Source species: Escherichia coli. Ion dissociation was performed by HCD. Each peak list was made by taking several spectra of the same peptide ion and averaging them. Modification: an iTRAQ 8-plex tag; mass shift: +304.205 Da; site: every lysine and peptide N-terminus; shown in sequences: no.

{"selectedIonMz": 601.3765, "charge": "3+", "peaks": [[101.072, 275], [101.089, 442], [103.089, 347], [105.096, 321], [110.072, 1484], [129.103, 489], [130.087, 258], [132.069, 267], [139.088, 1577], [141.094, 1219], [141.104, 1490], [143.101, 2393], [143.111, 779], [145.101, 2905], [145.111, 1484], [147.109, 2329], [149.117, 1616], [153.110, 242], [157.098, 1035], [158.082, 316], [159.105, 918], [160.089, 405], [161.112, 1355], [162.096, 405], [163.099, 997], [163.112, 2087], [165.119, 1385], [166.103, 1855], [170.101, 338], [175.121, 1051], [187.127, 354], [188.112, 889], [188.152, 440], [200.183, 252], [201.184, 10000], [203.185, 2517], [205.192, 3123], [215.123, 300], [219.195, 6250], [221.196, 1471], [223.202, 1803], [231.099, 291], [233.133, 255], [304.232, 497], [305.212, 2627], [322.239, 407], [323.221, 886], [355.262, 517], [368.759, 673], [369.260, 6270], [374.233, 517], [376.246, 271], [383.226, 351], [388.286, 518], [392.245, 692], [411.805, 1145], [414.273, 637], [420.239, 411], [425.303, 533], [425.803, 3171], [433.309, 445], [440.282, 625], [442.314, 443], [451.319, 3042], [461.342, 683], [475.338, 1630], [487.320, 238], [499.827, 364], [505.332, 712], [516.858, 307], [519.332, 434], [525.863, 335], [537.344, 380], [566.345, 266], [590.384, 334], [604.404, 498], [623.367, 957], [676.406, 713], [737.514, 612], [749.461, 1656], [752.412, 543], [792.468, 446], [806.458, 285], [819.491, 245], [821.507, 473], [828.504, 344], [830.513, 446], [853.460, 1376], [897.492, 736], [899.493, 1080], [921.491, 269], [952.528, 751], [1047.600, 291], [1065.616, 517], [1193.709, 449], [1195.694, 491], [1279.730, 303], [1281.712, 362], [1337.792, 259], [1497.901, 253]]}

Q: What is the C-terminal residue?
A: K = lysine.

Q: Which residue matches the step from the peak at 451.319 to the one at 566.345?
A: Observed difference: 115.026. Matching residue: aspartate (D). Residue mass: 115.027.

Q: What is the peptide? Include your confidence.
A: KIVTEGDK, high

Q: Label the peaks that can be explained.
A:
305.212  tag ion
369.260  b1^2
425.803  b2^2
433.309  y1-18
451.319  y1
475.338  b3^2
516.858  b4-18^2
525.863  b4^2
566.345  y2
590.384  b5^2
623.367  y3
676.406  b7^2
737.514  b1
752.412  y4
853.460  y5
952.528  y6
1047.600  y7-18
1065.616  y7

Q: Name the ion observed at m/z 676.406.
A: It is b7^2 at m/z 676.406: the first 7 residues (KIVTEGD), charge 2+.